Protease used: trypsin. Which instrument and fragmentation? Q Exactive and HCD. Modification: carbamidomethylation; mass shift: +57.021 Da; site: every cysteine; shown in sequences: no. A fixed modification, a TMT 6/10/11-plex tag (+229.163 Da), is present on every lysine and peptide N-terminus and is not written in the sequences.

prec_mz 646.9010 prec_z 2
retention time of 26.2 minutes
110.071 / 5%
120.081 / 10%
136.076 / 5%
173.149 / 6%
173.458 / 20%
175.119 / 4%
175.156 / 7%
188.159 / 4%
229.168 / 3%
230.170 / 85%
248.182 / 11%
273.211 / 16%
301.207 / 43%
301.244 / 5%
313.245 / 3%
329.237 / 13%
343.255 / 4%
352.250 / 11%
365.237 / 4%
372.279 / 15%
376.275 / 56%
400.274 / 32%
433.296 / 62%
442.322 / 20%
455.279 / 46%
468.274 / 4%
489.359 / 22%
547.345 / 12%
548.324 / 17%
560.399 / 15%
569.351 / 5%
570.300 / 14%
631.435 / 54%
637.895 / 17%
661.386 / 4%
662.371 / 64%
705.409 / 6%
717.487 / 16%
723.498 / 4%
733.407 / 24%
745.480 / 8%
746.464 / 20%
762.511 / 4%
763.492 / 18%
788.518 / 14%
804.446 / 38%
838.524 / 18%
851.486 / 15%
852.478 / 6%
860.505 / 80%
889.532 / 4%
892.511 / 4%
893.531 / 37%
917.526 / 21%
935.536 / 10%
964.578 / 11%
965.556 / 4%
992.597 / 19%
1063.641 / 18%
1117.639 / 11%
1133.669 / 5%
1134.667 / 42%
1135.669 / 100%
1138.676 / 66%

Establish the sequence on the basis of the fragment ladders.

Since the precursor at m/z 646.9010 has charge 2+, its neutral mass is 1291.787 Da.

y series from the C-terminal end, starting value H2O + H+ (19.018):
y1 376.275: +357.257 = K(+229.16)
y2 489.359: +113.084 = L/I
y3 560.399: +71.040 = A
y4 631.435: +71.036 = A
y5 746.464: +115.029 = D
y6 893.531: +147.067 = F
y7 992.597: +99.066 = V
How far from the last y ion to MH+? 300.20 = A with the terminal +229.16

For the b series, read from the N-terminus and start from a proton (1.007):
b1 301.207: +300.200 = A with the terminal +229.16
b2 400.274: +99.067 = V
b3 547.345: +147.071 = F
b4 662.371: +115.026 = D
b5 733.407: +71.036 = A
b6 804.446: +71.039 = A
b7 917.526: +113.080 = L/I
Gap between the last b ion and the whole peptide (MH+, less water): 357.26 = K(+229.16)

Matched to AVFDAAIK, 1291.791 Da calc. Caveat: nothing in these steps tells L from I.

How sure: 99%
Assignments:
* 376.28 = y1
* 489.36 = y2
* 560.40 = y3
* 631.44 = y4
* 746.46 = y5
* 893.53 = y6
* 992.60 = y7
* 301.21 = b1
* 400.27 = b2
* 547.35 = b3
* 662.37 = b4
* 733.41 = b5
* 804.45 = b6
* 917.53 = b7
* 273.21 = a1
* 372.28 = a2
* 705.41 = a5
* 889.53 = a7
* 637.90 = prec-H2O 2+
* 120.08 = imm F
* 230.17 = cleaved tag